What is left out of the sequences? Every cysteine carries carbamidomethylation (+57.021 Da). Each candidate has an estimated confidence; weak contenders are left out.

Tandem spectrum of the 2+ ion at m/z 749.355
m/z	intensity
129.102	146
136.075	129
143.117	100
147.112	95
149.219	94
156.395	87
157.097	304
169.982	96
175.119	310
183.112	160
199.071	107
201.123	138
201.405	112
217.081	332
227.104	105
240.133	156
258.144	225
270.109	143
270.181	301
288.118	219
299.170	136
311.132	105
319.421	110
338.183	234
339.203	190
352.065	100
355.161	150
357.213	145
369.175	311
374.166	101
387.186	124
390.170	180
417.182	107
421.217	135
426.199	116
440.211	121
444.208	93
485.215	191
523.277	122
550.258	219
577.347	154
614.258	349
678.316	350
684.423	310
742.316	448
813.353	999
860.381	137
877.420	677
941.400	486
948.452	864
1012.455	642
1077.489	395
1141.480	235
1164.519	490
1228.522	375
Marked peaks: y1 = 175.119 | y2 = 338.183 | y3 = 485.215 | y4 = 614.258 | y5 = 742.316 | y6 = 813.353 | y8 = 1012.455 | y9 = 1141.480 | y10 = 1228.522 | b2 = 157.097 | b3 = 270.181 | b4 = 357.213 | y3-CH4SO = 421.217 | y4-CH4SO = 550.258 | y5-CH4SO = 678.316 | y8-CH4SO = 948.452 | y9-CH4SO = 1077.489 | y10-CH4SO = 1164.519 | b4-H2O = 339.203 | a2 = 129.102 | int(LS-H2O) = 183.112 | int(SE-H2O) = 199.071 | int(LS) = 201.123 | int(SE) = 217.081 | int(GLS-H2O) = 240.133 | int(GLS) = 258.144 | int(SEA-H2O) = 270.109 | int(SEA) = 288.118 | int(GLSE) = 387.186 | imm. Y = 136.075
Assignment: VGLSEAQAQEM[Oxidation]YR (99%)
Mods: oxidation on M11
Calculated monoisotopic mass: 1496.6929 Da
Cleavages seen: 10 of 12
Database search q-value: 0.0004
Observed mass: 1496.695 Da
Order not shown by the fragments: V1-G2, A6-Q7

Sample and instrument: Protease for the digest: trypsin. Tandem mass spectra were obtained on Q Exactive by means of HCD fragmentation.